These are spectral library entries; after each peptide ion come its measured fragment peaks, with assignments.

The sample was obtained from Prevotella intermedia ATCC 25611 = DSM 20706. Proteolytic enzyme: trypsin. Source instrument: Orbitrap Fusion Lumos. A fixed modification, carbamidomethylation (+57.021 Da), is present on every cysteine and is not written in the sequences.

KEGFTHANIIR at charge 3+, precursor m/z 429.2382
586.367; 100.00 y5
110.071; 58.25 Imm-H
129.102; 47.88
515.329; 45.95 y4
723.425; 44.34 y6
362.216; 37.62 y6++
570.301; 30.27 y10-H2O++
175.118; 29.22 y1
120.080; 28.32 Imm-F
579.306; 27.03 y10++
824.472; 21.22 y7
514.785; 20.32 y9++
412.740; 16.66 y7++
401.287; 13.55 y3
328.163; 13.37
336.677; 12.42
423.563; 11.85 precursor-NH3+++
288.203; 10.90 y2
177.102; 10.58 internal GF-CO
526.242; 9.04
213.123; 8.62
350.673; 8.23 b6++
178.247; 7.76
554.236; 7.32
498.303; 7.23 y4-NH3
342.161; 7.22 b6-NH3++
147.113; 6.85
239.113; 6.54 internal TH
505.780; 6.46 y9-H2O++
187.072; 6.36 internal EG
545.274; 6.27 b5-H2O
205.096; 6.24 internal GF
561.792; 5.95
271.176; 5.77 y2-NH3
646.351; 5.69
417.177; 5.48
209.103; 5.47 internal HA
240.134; 5.30 b2-H2O
486.273; 5.19 y8++
544.252; 4.88
528.246; 4.86
356.223; 4.86
443.212; 4.82 b8++
563.281; 4.47 b5
299.172; 4.37 internal ANI
158.092; 4.23 y1-NH3
614.389; 4.09
561.295; 4.09
403.734; 4.00 y7-H2O++
597.339; 3.89
211.120; 3.70 internal TH-CO
129.097; 3.66
111.055; 3.53
572.245; 3.49
288.133; 3.45
1272.148; 3.35
333.155; 3.32
548.287; 3.31
1222.457; 3.31
130.086; 3.22
588.318; 3.20
228.135; 3.16 internal NI
200.140; 3.13 internal NI-CO
186.087; 3.12 internal AN
Reliability: firm, 99%